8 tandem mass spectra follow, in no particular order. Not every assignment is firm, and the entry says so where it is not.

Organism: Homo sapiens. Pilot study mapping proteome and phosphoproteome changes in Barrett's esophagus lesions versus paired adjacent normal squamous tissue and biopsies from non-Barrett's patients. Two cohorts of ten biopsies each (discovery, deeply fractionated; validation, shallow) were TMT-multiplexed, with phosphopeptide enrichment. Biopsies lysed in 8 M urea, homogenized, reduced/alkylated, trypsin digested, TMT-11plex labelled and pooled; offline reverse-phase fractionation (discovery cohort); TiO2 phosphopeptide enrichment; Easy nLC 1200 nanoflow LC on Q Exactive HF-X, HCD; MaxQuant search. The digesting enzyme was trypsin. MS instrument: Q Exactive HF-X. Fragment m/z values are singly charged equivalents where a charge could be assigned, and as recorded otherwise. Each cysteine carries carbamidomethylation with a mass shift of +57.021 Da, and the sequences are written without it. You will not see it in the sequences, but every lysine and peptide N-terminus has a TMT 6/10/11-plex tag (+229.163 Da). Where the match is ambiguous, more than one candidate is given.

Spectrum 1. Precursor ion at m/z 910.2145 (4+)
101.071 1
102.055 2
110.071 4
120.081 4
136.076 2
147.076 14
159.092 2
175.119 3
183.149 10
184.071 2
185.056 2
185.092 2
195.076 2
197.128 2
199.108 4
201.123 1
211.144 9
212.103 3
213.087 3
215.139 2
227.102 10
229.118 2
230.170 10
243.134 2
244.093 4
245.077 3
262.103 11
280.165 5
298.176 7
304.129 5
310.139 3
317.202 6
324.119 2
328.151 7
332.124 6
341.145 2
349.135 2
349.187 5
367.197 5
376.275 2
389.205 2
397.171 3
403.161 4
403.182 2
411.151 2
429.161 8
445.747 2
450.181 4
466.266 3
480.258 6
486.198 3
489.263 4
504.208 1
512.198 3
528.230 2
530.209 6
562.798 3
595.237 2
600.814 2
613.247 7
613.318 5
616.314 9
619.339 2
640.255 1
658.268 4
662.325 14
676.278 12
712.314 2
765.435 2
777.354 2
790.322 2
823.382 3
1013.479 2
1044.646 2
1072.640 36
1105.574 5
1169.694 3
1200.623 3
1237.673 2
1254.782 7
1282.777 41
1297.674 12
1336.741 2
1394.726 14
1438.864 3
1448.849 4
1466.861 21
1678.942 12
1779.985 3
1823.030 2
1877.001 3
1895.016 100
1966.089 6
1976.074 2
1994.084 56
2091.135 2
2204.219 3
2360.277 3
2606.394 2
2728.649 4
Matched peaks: 101.071 imm Q, 102.055 imm E, 147.076 y1, 183.149 PL-CO internal, 185.092 PS internal, 197.128 VP internal, 199.108 PE-CO internal, 201.123 LS internal, 211.144 PL internal, 212.103 NP internal, 213.087 PD internal, 215.139 EI-CO internal, 227.102 PE internal, 229.118 VE internal, 230.170 whole tag, 243.134 EI internal, 244.093 y2-H2O, 245.077 y2-NH3, 262.103 y2, 280.165 LPS-H2O internal, 298.176 LPS internal, 310.139 PET-H2O internal, 317.202 b1, 328.151 PET internal, 341.145 ENP internal, 349.135 y3, 397.171 PSPD internal, 403.182 SSVE internal, 429.161 PDTD internal, 450.181 y4, 528.230 PDTDV internal, 530.209 PETSD internal, 613.247 PSPDTD internal, 613.318 PLSSVE internal, 616.314 b4, 658.268 y6-H2O, 676.278 y6, 790.322 y7, 1044.646 a6, 1072.640 b6, 1169.694 b7, 1254.782 a8, 1282.777 b8, 1438.864 a10, 1448.849 b10-H2O, 1466.861 b10, 1678.942 b12, 1779.985 b13, 1877.001 b14-H2O, 1895.016 b14, 1966.089 a15, 1976.074 b15-H2O, 1994.084 b15, 2091.135 b16, 2204.219 b17, 2360.277 b19-H2O, 2606.394 b21
Likeliest peptide: SPSDVKPLPSPDTDVPLSSVEIENPETSDQ
Estimated confidence: confident
Chemical formula: C151[13C]8H255N35[15N]2O59 | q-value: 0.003 | Organism: Homo sapiens

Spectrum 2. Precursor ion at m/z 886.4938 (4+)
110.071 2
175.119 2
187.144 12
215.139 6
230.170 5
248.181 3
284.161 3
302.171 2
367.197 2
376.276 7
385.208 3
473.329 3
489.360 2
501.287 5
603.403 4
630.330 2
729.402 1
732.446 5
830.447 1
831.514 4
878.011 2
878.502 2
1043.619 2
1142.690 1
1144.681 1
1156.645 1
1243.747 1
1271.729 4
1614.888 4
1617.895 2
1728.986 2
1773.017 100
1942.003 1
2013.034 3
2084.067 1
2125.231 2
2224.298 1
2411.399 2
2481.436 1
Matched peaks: 110.071 imm H, 230.170 whole tag, 376.276 y1, 489.360 y2, 603.403 y3, 732.446 y4, 831.514 y5, 1144.681 y8, 1243.747 y9
Likeliest peptide: TLSTIATSTDAASVVHSTDLVVEAIVENLK
Estimated confidence: possible

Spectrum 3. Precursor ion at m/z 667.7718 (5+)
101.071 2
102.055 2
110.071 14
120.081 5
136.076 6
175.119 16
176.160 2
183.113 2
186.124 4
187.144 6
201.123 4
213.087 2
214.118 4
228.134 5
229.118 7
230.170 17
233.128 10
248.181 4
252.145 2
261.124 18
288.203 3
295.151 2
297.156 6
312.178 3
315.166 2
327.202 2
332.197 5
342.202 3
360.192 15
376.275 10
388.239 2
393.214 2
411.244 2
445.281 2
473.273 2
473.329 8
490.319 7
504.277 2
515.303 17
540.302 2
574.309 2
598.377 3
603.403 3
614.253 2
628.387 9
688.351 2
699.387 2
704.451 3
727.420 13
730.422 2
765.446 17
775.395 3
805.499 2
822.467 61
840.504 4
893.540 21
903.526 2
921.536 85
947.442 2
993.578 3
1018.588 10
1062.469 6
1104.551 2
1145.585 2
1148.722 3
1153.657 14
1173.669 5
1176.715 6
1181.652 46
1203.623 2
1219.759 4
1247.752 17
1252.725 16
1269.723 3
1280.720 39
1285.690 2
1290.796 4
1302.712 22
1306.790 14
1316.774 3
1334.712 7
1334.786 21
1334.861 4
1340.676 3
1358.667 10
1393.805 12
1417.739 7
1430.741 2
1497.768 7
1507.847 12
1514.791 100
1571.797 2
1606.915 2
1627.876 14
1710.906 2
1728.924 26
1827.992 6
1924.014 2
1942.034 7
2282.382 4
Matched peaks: 101.071 imm Q, 102.055 imm E, 110.071 imm H, 136.076 imm Y, 175.119 y1, 183.113 VT-H2O internal, 186.124 NV-CO internal, 201.123 VT internal, 213.087 PD internal, 214.118 NV internal, 228.134 IN internal, 229.118 ID internal, 230.170 whole tag, 233.128 PY-CO internal, 261.124 PY internal, 295.151 y2-NH3, 297.156 NVT-H2O internal, 312.178 y2, 315.166 NVT internal, 327.202 VIN internal, 342.202 IDI internal, 360.192 VPY internal, 411.244 y3, 473.273 PYVI internal, 515.303 b3, 574.309 y4, 628.387 b4, 688.351 y5, 699.387 PDEK internal, 765.446 b5, 822.467 b6, 893.540 a7, 903.526 b7-H2O, 921.536 b7, 1018.588 b8, 1153.657 a9, 1173.669 y7, 1181.652 b9, 1252.725 a10, 1280.720 b10, 1285.690 y20++, 1302.712 y8, 1393.805 b11, 1417.739 y9, 1497.768 y10-NH3, 1507.847 b12, 1514.791 y10, 1606.915 b13, 1627.876 y11, 1710.906 y12-H2O, 1728.924 y12, 1827.992 y13, 1924.014 y14-H2O, 1942.034 y14
Likeliest peptide: GIDIHGVPYVINVTLPDEKQNYVHR
Estimated confidence: confident
Chemical formula: C146[13C]8H242N38[15N]2O42 | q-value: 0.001 | Organism: Homo sapiens

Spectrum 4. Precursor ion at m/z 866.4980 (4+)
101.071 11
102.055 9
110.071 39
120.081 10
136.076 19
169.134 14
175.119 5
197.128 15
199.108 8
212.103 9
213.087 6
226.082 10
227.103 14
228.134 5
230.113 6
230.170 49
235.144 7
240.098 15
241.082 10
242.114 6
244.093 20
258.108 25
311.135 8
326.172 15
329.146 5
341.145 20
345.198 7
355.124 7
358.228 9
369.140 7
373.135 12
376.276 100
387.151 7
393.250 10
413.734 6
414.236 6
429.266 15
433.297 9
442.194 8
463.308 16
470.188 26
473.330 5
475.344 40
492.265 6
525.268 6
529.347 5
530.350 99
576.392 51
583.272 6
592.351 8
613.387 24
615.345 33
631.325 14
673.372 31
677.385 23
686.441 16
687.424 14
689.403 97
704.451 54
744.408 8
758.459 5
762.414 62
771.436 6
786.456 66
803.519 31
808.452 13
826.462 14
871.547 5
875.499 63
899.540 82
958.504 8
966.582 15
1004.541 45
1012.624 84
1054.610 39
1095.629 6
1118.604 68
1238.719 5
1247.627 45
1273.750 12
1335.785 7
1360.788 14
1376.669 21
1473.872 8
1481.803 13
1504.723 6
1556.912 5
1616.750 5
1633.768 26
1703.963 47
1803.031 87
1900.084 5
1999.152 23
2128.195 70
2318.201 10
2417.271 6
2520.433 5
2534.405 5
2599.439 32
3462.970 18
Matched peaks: 102.055 imm E, 110.071 imm H, 120.081 imm F, 230.170 whole tag, 326.172 PVE internal, 345.198 b1, 376.276 y1, 413.734 y5++, 463.308 y2, 492.265 b2, 592.351 y3, 689.403 y4, 808.452 y5-H2O, 826.462 y5, 1335.785 y10, 1360.788 b8, 1473.872 b9, 1556.912 b10-H2O, 1703.963 b11, 1803.031 b12, 1900.084 b13, 1999.152 b14, 2128.195 b15, 2520.433 b19-H2O, 3462.970 prec
Likeliest peptide: DFPVESVKLTEVPVEPVLTVHPESK
Estimated confidence: confident
Chemical formula: C151[13C]12H263N32[15N]3O46 | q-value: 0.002 | Organism: Homo sapiens

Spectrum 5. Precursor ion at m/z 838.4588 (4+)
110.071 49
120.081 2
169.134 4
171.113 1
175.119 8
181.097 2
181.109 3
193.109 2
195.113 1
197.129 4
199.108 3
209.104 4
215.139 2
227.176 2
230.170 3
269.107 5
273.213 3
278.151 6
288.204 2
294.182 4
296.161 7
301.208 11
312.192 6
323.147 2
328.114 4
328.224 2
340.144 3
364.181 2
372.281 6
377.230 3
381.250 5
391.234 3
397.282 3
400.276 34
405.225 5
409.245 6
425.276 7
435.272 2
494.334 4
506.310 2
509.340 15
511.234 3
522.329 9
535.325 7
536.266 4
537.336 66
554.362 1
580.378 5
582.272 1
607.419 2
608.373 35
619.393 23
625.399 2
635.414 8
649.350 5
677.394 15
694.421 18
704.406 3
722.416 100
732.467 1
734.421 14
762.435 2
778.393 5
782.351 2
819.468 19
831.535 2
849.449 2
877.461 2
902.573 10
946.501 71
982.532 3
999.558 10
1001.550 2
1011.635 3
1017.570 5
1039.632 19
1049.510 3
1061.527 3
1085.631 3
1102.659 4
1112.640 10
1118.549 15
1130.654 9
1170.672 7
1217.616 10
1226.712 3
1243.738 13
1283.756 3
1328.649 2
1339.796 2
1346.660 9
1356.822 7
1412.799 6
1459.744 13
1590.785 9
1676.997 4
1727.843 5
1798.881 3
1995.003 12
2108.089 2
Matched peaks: 110.071 imm H, 120.081 imm F, 169.134 PV-CO internal, 171.113 VA internal, 175.119 y1, 181.097 PT-H2O internal, 181.109 HA-CO internal, 195.113 PP internal, 197.129 PV internal, 199.108 PT internal, 209.104 HA internal, 215.139 TL internal, 227.176 LL internal, 230.170 whole tag, 269.107 HM internal, 273.213 a1, 278.151 PPT-H2O internal, 288.204 y2, 294.182 PTL-H2O internal, 296.161 PPT internal, 301.208 b1, 312.192 PTL internal, 323.147 HAN internal, 328.114 DPD internal, 328.224 TLL internal, 340.144 AHM internal, 372.281 a2, 381.250 LPVA internal, 400.276 b2, 405.225 PVAH internal, 409.245 PPTL internal, 425.276 PTLL internal, 435.272 y3, 506.310 y4, 509.340 a3, 511.234 HMLE internal, 522.329 PPTLL internal, 536.266 PVAHM internal, 537.336 b3, 580.378 a4, 608.373 b4, 619.393 y5, 635.414 PPTLLL internal, 649.350 PVAHML internal, 694.421 a5, 704.406 b5-H2O, 722.416 b5, 734.421 y6, 819.468 b6, 849.449 y7, 946.501 y8, 999.558 b8-H2O, 1017.570 b8, 1061.527 y9, 1102.659 a9, 1112.640 b9-H2O, 1118.549 y10, 1130.654 b9, 1217.616 y11, 1226.712 b10-NH3, 1243.738 b10, 1328.649 y12-H2O, 1339.796 b11-NH3, 1346.660 y12, 1356.822 b11, 1459.744 y13, 1590.785 y14, 1727.843 y15, 1798.881 y16, 1995.003 y18, 2108.089 y19
Likeliest peptide: AVHANPPTLLLPVAHMLEVGDPDDLAFLR
Estimated confidence: confident
Chemical formula: C150[13C]4H245N38[15N]O42S | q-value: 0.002 | Organism: Homo sapiens

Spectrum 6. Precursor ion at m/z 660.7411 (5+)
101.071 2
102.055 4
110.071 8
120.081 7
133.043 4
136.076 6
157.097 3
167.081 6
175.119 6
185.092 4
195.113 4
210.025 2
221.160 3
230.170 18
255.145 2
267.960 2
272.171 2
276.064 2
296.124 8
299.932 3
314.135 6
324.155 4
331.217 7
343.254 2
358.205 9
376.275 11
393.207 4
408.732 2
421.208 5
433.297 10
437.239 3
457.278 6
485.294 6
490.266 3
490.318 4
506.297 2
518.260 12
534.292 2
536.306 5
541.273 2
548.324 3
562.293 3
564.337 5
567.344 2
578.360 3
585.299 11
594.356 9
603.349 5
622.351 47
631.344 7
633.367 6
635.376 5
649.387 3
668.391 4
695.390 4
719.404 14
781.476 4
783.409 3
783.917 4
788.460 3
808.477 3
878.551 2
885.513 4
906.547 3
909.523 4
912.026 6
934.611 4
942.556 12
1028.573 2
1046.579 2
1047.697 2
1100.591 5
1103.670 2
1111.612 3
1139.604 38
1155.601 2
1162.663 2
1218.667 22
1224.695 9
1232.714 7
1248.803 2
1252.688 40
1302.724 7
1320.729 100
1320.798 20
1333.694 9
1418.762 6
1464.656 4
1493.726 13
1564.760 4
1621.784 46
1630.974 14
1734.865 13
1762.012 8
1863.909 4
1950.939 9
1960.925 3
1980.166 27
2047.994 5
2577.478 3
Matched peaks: 102.055 imm E, 110.071 imm H, 120.081 imm F, 133.043 imm C(cam), 157.097 PS-CO internal, 167.081 PS-H2O internal, 175.119 y1, 185.092 PS internal, 195.113 PP internal, 230.170 whole tag, 255.145 y2-NH3, 272.171 y2, 276.064 CD internal, 296.124 PSE-H2O internal, 314.135 PSE internal, 324.155 PPE internal, 331.217 b1, 408.732 b6++, 421.208 PPPE internal, 437.239 PPEI internal, 485.294 b3, 518.260 PPPPE internal, 534.292 PPPEI internal, 536.306 y7++, 585.299 y5, 594.356 a4, 622.351 b4, 631.344 PPPPEI internal, 719.404 b5, 783.409 b13++, 783.917 b13++ 13C, 942.556 y6, 1111.612 a9, 1139.604 b9, 1218.667 y8, 1224.695 a10, 1252.688 b10, 1333.694 y9, 1418.762 b12-H2O, 1493.726 y10, 1564.760 y11, 1621.784 y12, 1734.865 y13, 1863.909 y14, 1950.939 y15, 2047.994 y16
Likeliest peptide: TPGHPPPPEIPSELGACDFEKPESPR
Estimated confidence: confident
Chemical formula: C141[13C]8H229N35[15N]2O45S | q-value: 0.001 | Organism: Homo sapiens

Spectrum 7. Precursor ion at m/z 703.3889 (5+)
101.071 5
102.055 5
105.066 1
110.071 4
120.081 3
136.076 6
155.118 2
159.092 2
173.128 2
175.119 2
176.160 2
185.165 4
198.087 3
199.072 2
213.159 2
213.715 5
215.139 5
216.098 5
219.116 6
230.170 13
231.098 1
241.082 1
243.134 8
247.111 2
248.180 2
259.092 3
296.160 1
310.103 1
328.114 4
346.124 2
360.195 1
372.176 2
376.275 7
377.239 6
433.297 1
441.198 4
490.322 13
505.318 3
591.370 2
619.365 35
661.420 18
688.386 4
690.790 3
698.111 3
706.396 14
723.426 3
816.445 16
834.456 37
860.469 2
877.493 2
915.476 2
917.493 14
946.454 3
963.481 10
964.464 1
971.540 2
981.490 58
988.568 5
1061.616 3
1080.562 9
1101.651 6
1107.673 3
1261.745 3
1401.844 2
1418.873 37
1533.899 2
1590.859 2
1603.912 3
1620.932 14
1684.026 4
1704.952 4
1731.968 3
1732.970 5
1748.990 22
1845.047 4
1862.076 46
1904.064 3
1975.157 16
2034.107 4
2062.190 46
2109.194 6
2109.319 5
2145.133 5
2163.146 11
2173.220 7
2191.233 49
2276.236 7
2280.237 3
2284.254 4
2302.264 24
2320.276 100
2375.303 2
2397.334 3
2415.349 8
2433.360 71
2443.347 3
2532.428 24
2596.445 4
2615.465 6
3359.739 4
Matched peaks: 101.071 imm Q, 102.055 imm E, 120.081 imm F, 185.165 VI-CO internal, 198.087 SQ-H2O internal, 213.159 VI internal, 215.139 LT internal, 216.098 SQ internal, 219.116 M(+15.99)V-CO internal, 230.170 whole tag, 231.098 EE-CO internal, 241.082 EE-H2O internal, 243.134 LE internal, 247.111 M(+15.99)V internal, 259.092 EE internal, 328.114 EES-H2O internal, 346.124 EES internal, 360.195 M(+15.99)VI internal, 372.176 IEE internal, 376.275 y1, 377.239 b1, 490.322 b2, 505.318 y2, 591.370 a3, 619.365 b3, 661.420 y3, 688.386 b4-H2O, 706.396 b4, 816.445 b5-H2O, 834.456 b5, 860.469 y5-NH3, 877.493 y5, 917.493 b6-CH4SO, 963.481 b6-H2O, 964.464 b6-NH3, 981.490 b6, 1061.616 y7, 1080.562 b7, 1401.844 y8-NH3, 1418.873 y8, 1533.899 y9, 1603.912 y10-NH3, 1620.932 y10, 1731.968 y11-NH3, 1732.970 y11-NH3 13C, 1748.990 y11, 1845.047 y12-NH3, 1862.076 y12, 1975.157 y13, 2062.190 y14, 2173.220 y15-H2O, 2191.233 y15, 2302.264 y16-H2O, 2320.276 y16, 2415.349 y17-H2O, 2433.360 y17, 2532.428 y18, 2615.465 y19-CH4SO
Likeliest peptide: FLESQM(+15.99)VIEESILQSDKALTDREK
Estimated confidence: confident
Chemical formula: C145[13C]12H261N34[15N]3O50S | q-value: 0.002 | Organism: Homo sapiens

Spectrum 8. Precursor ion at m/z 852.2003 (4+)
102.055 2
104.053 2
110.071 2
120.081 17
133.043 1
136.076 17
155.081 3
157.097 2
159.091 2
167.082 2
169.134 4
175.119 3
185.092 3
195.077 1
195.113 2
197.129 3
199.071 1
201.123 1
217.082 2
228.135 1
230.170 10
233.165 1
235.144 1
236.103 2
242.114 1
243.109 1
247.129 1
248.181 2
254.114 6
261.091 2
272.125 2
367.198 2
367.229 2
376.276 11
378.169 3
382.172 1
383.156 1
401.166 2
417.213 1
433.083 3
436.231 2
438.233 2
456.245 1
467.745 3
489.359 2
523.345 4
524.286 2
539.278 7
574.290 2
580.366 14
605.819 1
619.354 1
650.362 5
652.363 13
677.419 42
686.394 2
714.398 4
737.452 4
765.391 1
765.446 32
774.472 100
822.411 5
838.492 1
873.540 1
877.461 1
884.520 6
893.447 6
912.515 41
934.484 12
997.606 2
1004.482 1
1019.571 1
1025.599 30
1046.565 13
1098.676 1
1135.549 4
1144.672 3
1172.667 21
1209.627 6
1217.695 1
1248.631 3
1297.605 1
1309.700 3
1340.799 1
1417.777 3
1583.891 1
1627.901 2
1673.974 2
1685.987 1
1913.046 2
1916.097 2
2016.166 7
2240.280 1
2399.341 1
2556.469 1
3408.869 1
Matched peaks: 102.055 imm E, 104.053 imm M, 110.071 imm H, 120.081 imm F, 155.081 GP internal, 157.097 PS-CO internal, 167.082 PS-H2O internal, 169.134 VP-CO internal, 185.092 PS internal, 195.113 PP internal, 197.129 VP internal, 199.071 SE-H2O internal, 201.123 SL internal, 217.082 SE internal, 230.170 whole tag, 242.114 GPS internal, 254.114 PSS-H2O internal, 261.091 EM internal, 272.125 PSS internal, 367.229 b1, 376.276 y1, 401.166 PSSE internal, 456.245 PSSLA internal, 523.345 y2, 539.278 b3, 580.366 y3, 652.363 b4, 677.419 y4, 737.452 a5, 765.446 b5, 774.472 y5, 873.540 y6, 884.520 a6, 912.515 b6, 997.606 a7, 1025.599 b7, 1144.672 a8, 1172.667 b8, 1627.901 b13
Likeliest peptide: HGDLLFLFPSSLAGPSSEMETSVPPGFK
Estimated confidence: confident
Chemical formula: C151[13C]8H243N33[15N]2O45S | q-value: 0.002 | Organism: Homo sapiens